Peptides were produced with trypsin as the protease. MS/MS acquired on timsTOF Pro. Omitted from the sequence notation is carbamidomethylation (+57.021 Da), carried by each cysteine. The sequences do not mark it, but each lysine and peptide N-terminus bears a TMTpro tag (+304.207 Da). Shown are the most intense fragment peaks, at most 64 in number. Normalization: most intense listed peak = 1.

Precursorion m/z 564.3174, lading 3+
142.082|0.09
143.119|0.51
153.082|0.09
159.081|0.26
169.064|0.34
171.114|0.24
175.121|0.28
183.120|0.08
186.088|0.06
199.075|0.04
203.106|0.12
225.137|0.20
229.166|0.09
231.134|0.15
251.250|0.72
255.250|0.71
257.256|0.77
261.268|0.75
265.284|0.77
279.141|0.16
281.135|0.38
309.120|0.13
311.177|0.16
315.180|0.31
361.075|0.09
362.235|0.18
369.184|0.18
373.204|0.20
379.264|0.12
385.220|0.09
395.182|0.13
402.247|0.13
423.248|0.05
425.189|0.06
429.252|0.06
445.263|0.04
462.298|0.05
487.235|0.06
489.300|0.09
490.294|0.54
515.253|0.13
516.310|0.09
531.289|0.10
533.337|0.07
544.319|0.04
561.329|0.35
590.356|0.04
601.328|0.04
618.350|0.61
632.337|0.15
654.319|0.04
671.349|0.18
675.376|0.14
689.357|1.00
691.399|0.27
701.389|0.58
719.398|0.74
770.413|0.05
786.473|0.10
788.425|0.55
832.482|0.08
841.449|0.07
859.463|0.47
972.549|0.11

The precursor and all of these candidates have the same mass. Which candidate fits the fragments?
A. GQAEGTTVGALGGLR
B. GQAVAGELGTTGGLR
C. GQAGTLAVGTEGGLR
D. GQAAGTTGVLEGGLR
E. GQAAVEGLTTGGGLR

C, i.e. GQAGTLAVGTEGGLR. Matched b and y ions: 6 for A, 6 for B, 15 for C, 7 for D and 6 for E.

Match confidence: confident
Peak assignments:
* 175.121 = y1
* 402.247 = y4
* 531.289 = y5
* 632.337 = y6
* 689.357 = y7
* 788.425 = y8
* 859.463 = y9
* 972.549 = y10
* 601.328 = y13(2+)
* 362.235 = b1
* 490.294 = b2
* 561.329 = b3
* 618.350 = b4
* 719.398 = b5
* 832.482 = b6
* 385.220 = y4-17
* 671.349 = y7-18
* 770.413 = y8-18
* 841.449 = y9-18
* 701.389 = b5-18
* 462.298 = a2
* 533.337 = a3
* 590.356 = a4
* 143.119 = int. AV-28
* 171.114 = int. AV